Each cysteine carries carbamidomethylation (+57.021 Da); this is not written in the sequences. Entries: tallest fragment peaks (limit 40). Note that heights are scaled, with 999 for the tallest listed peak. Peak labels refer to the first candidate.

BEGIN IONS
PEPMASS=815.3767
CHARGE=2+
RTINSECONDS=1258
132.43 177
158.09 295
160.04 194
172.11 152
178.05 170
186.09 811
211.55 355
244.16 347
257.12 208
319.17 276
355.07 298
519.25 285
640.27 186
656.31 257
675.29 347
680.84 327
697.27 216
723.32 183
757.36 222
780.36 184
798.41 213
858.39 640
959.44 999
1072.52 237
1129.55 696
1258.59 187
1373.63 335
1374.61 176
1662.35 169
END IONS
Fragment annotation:
158.09 → a_2+
186.09 → b_2+
257.12 → b_3+
319.17 → y_3+
519.25 → y_5+
656.31 → y_6+
757.36 → y_7+
858.39 → y_8+
959.44 → y_9+
1072.52 → y_10+
1129.55 → y_11+
1258.59 → y_12+
1373.63 → y_13+
Best match: NAADEGLTTTHAESGR (almost certain)
PTMs: none
Calculated mass: 1628.7390 Da
Bond coverage: 11 of 15
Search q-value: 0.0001

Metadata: The protein sample was treated with trypsin for digestion. Spectra were acquired on Q Exactive HF.